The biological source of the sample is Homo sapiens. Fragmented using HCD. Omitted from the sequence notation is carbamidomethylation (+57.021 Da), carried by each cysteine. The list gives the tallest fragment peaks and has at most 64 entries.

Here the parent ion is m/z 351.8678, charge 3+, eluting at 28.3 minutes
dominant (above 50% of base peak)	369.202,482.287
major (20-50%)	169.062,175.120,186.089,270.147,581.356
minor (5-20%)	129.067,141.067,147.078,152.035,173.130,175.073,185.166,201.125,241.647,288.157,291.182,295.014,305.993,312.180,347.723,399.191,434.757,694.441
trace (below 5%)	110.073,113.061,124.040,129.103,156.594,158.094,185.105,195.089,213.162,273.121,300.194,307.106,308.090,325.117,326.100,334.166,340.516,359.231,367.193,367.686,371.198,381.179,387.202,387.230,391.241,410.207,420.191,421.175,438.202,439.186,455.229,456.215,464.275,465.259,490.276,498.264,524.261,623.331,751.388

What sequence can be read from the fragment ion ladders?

The 3+ precursor at m/z 351.8678 corresponds to a neutral mass of 1052.582 Da.

Reading the y ions from the C-terminus, with water plus a proton (19.018) as the start:
y1 175.120: +156.102 = R
y2 312.180: +137.060 = H
y3 369.202: +57.022 = G
y4 482.287: +113.085 = L/I
y5 581.356: +99.069 = V
y6 694.441: +113.085 = L/I
Final y -> MH+: 359.15 = a gap of unknown composition

Take a proton (1.007) as the start and read the b series from the N-terminus:
b2 186.089: +185.082 = a gap that fits A + N, or G + Q (order open)
b3 273.121: +87.032 = S

From b 273.121, y 694.441 and the neutral mass: 87.03 = S

The steps fix (185.082 Da)SSLVLGHR, where a mass stands for residues that they leave open. I and L are not distinguished.

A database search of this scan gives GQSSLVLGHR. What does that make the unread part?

Gap 185.082 -> GQ (185.080)
The peptide's calculated mass is 1052.573 Da.

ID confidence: secure, 99%
Assigned peaks: 175.120 [y1] | 312.180 [y2] | 156.594 [y2 2+] | 369.202 [y3] | 185.105 [y3 2+] | 482.287 [y4] | 241.647 [y4 2+] | 581.356 [y5] | 291.182 [y5 2+] | 694.441 [y6] | 347.723 [y6 2+] | 391.241 [y7 2+] | 434.757 [y8 2+] | 186.089 [b2] | 273.121 [b3] | 464.275 [y4-H2O] | 465.259 [y4-NH3] | 490.276 [y9-NH3 2+] | 169.062 [b2-NH3] | 455.229 [b5-H2O] | 456.215 [b5-NH3] | 158.094 [a2] | 147.078 [SS-CO internal] | 173.130 [SL-CO internal] | 175.073 [SS internal] | 185.166 [LV-CO internal] | 195.089 [GH internal] | 201.125 [SL internal] | 213.162 [LV internal] | 270.147 [SSL-H2O internal] | 288.157 [SSL internal] | 300.194 [SLV internal] | 110.073 [immonium H]